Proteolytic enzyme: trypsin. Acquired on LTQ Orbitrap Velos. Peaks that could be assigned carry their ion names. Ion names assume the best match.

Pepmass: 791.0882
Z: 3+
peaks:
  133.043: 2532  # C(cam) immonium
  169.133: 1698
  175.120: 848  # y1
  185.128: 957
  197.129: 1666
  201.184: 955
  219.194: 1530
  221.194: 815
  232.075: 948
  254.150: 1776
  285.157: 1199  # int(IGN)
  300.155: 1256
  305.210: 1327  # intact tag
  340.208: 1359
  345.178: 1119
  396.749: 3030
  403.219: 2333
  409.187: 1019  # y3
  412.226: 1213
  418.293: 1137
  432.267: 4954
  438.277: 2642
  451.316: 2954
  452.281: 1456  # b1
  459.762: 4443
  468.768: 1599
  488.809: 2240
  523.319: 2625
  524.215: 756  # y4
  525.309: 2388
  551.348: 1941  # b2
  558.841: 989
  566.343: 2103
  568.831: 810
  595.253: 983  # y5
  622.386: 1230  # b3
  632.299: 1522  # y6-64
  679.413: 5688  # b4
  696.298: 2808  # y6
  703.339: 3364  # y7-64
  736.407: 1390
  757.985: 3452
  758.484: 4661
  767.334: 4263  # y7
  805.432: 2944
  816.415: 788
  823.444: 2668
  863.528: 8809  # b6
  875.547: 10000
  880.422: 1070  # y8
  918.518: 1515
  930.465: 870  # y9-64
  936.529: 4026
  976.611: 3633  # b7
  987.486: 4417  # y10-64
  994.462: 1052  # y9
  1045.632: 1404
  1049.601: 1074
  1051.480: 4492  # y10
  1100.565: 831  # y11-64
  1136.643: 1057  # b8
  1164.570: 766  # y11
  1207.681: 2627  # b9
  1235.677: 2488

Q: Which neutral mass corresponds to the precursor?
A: The m/z less the proton mass (1.00728), all multiplied by 3, is 2370.243 Da.

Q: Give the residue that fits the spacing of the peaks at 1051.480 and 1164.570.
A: The peaks are 113.090 apart, matching leucine or isoleucine (L/I) with residue mass 113.084.

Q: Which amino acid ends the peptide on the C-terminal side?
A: Arginine, i.e. R.

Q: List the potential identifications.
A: [iTRAQ8plex]-FVAGLALC[Carbamidomethyl]AIGNLATADM[Oxidation]SR
Estimated probability: 99%
Other possibilities: nothing close

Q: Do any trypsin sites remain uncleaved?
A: No site was missed.

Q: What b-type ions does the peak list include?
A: b1, b2, b3, b4, b6, b7, b8 and b9.

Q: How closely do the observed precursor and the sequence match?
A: The calculated m/z equals 791.0854; accordingly, the error equals +3.6 ppm.

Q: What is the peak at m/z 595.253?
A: m/z: 595.253 | Ion: y5 | Description: the last 5 residues (ADMSR), charge 1+